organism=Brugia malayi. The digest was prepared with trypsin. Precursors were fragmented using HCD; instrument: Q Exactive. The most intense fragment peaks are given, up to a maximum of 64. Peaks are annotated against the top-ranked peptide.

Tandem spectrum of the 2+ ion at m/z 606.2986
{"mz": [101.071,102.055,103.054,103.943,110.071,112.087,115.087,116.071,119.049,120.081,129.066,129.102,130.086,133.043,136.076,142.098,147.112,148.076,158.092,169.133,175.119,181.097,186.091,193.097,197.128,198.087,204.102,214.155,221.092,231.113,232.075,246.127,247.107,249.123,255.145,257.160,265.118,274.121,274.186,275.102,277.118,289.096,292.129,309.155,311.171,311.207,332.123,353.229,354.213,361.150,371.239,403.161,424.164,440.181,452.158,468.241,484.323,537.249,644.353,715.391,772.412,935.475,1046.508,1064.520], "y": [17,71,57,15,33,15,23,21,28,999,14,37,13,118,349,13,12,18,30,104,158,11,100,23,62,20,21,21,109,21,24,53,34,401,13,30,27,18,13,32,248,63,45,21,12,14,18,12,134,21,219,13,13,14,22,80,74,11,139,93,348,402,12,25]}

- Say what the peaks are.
  101.071 [int. GA-CO], 102.055 [imm. E], 112.087 [imm. R-NH3], 120.081 [imm. F], 129.066 [int. GA], 133.043 [imm. C(cam)], 136.076 [imm. Y], 158.092 [y1-NH3], 169.133 [int. PV-CO], 175.119 [y1], 193.097 [int. YG-CO], 197.128 [int. PV], 221.092 [int. YG], 232.075 [int. AC[Carbamidomethyl]], 246.127 [int. C[Carbamidomethyl]I-CO], 249.123 [a2], 257.160 [y2-NH3], 274.121 [int. C[Carbamidomethyl]I], 274.186 [y2], 277.118 [b2], 289.096 [int. GAC[Carbamidomethyl]], 292.129 [int. YGA], 353.229 [y3-H2O], 354.213 [y3-NH3], 371.239 [y3], 440.181 [b3], 452.158 [int. YGAC[Carbamidomethyl]], 468.241 [y8 2+], 484.323 [y4], 644.353 [y5], 715.391 [y6], 772.412 [y7], 935.475 [y8], 1046.508 [y9-H2O], 1064.520 [y9]

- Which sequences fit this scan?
  FEYGAC[Carbamidomethyl]IPVR (0.99)

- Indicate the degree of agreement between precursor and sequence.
  The theoretical m/z is 606.2975, which gives an error of +1.8 ppm.